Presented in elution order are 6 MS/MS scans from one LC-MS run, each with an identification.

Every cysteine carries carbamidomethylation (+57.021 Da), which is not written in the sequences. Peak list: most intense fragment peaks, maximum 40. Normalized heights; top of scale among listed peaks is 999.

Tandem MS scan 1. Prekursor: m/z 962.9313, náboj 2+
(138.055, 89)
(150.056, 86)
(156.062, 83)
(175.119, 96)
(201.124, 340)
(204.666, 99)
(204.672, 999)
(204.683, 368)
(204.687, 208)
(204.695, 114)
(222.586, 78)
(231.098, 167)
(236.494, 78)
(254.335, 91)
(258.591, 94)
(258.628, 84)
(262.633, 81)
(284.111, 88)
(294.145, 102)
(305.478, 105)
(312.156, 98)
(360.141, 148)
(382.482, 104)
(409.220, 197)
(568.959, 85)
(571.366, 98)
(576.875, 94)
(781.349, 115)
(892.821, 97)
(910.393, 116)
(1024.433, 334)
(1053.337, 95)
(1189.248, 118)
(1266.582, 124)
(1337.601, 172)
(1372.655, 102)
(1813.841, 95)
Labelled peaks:
ion	m/z
y1+	175.119
y3+	409.220
y7+	781.349
y8+	910.393
y9+	1024.433
y11+	1266.582
y12+	1337.601
b3-H2O+	312.156
a2+	201.124
internal-TEE	360.141
Peptide: EVTEEANKNEGEADSFR (0.90)
Chemical formula: C78H121N23O34
Monoisotopic mass: 1923.8446 Da
Matched intensity: 31%
Bonds covered: 7 of 16

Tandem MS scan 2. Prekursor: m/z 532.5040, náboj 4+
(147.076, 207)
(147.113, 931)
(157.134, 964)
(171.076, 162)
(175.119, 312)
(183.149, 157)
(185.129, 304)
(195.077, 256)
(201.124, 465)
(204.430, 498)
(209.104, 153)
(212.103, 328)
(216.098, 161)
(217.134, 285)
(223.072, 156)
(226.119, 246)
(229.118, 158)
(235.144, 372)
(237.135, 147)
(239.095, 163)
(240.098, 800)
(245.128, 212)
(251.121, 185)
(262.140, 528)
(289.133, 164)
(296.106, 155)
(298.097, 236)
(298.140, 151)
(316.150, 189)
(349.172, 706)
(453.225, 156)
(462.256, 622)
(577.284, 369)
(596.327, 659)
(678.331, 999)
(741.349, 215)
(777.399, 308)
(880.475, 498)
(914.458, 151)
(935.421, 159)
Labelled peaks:
ion	m/z
y1+	147.113
y2+	262.140
y3+	349.172
y4+	462.256
y5+	577.284
y6+	678.331
y7+	777.399
y8+	914.458
b2-H2O+	240.098
internal-VTD-H2O	298.140
internal-VTD	316.150
internal-PFAH	453.225
Peptide: EQSQHCKPFAHVTDISDK (0.90)
Chemical formula: C90H139N27O31S
Monoisotopic mass: 2125.9851 Da
Matched intensity: 43%
Bonds covered: 8 of 17

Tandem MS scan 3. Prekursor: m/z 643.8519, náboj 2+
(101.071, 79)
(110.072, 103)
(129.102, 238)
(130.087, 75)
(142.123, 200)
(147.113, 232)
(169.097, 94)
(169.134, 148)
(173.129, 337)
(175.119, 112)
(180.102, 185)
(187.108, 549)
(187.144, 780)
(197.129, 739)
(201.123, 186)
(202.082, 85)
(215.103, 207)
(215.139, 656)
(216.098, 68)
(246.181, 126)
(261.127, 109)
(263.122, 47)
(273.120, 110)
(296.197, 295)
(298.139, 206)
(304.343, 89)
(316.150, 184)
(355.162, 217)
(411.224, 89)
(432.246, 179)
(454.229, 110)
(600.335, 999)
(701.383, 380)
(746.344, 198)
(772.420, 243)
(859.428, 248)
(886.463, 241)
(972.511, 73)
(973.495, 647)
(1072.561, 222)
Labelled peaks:
ion	m/z
y1+	147.113
y2+	246.181
y4+	432.246
y6+	600.335
y7+	701.383
y8+	772.420
y9+	886.463
y10+	973.495
y11+	1072.561
b2+	215.139
y1-H2O+	129.102
y1-NH3+	130.087
b2-H2O+	197.129
b3-H2O+	296.197
a2+	187.144
internal-PA	169.097
internal-TV-CO	173.129
internal-VS	187.108
internal-TV	201.123
internal-SN	202.082
internal-SNA	273.120
internal-PAGE	355.162
internal-PAGEV	454.229
Peptide: LTVSNATPAGEVK (0.99)
Chemical formula: C55H95N15O20
Monoisotopic mass: 1285.6878 Da
Matched intensity: 77%
Bonds covered: 9 of 12
Likely interfering peptide: DVTLINNQNEK, charge 2, m/z 644.33; its peaks: b2+ 215.103, b3+ 316.150, y6+ 746.344, y7+ 859.428, y8+ 972.511

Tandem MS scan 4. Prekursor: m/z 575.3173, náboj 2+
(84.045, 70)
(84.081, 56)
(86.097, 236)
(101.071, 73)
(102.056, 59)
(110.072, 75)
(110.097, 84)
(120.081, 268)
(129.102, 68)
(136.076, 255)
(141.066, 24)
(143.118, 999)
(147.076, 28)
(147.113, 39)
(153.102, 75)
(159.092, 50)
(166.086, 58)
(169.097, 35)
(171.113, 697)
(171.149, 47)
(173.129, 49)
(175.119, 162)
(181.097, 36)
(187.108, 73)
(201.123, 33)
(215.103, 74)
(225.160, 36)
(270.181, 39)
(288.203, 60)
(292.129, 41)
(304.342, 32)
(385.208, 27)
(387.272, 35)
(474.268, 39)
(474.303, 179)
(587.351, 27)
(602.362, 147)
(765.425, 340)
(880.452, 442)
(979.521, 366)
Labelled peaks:
ion	m/z
y1+	175.119
y2+	288.203
y3+	387.272
y4+	474.303
y5+	602.362
y6+	765.425
y7+	880.452
y8+	979.521
b2+	171.113
b3+	270.181
b4+	385.208
b2-H2O+	153.102
a2+	143.118
internal-SV-H2O	169.097
internal-SV	187.108
internal-VD	215.103
internal-YQ	292.129
Q-NH3 immonium	84.045
L/I immonium	86.097
Q immonium	101.071
Y immonium	136.076
Peptide: AVVDYQSVIR (0.99)
Chemical formula: C51H84N14O16
Monoisotopic mass: 1148.6190 Da
Matched intensity: 80%
Bonds covered: 8 of 9

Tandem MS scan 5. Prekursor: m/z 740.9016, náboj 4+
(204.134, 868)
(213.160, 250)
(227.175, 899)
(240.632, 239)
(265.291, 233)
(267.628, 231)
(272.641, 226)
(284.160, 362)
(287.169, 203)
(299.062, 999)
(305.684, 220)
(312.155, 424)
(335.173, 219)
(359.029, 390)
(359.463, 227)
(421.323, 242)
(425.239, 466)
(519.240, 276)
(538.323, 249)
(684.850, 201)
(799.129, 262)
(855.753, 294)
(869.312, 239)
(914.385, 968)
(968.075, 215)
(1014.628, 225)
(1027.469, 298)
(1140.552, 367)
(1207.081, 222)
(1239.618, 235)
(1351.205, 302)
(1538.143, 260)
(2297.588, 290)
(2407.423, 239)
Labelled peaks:
ion	m/z
y2+	204.134
y5+	519.240
y8+	914.385
y9+	1027.469
y10+	1140.552
y11+	1239.618
b2+	227.175
b4-H2O+	425.239
b5-H2O+	538.323
Peptide: IIESILEPVAQQVSTLVILHEEAEDGK (0.90)
Chemical formula: C131H218N32O45
Monoisotopic mass: 2959.5754 Da
Matched intensity: 39%
Bonds covered: 7 of 26

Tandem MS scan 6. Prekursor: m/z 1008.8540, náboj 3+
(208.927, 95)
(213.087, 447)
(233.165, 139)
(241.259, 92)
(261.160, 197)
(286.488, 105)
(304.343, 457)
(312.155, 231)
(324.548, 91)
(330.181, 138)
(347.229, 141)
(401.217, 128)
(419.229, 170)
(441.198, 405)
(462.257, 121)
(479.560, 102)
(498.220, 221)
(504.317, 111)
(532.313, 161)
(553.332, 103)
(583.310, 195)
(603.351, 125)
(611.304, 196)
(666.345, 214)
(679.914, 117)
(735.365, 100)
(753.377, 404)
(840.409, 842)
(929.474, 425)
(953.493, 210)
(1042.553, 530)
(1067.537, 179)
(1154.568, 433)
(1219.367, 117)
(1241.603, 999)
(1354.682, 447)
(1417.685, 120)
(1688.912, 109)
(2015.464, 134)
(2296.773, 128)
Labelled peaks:
ion	m/z
y3+	347.229
y4+	462.257
y6+	666.345
y7+	753.377
y8+	840.409
y9+	953.493
y10+	1067.537
y11+	1154.568
y12+	1241.603
y13+	1354.682
b2+	261.160
b4+	419.229
b5+	532.313
b6+	603.351
y7-H2O+	735.365
b3-H2O+	330.181
b4-H2O+	401.217
b10-H2O+	929.474
b11-H2O+	1042.553
a2+	233.165
a5+	504.317
internal-PD	213.087
internal-PDV	312.155
internal-PDVE	441.198
internal-PDVEG	498.220
internal-PDVEGI	611.304
Peptide: FLSALAADGTIPDVEGIISSNLSSGFDSLK (0.90)
Chemical formula: C134H214N32O47
Monoisotopic mass: 3023.5339 Da
Matched intensity: 80%
Bonds covered: 14 of 29

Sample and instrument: Digestion protease: trypsin. Data acquired on Q Exactive.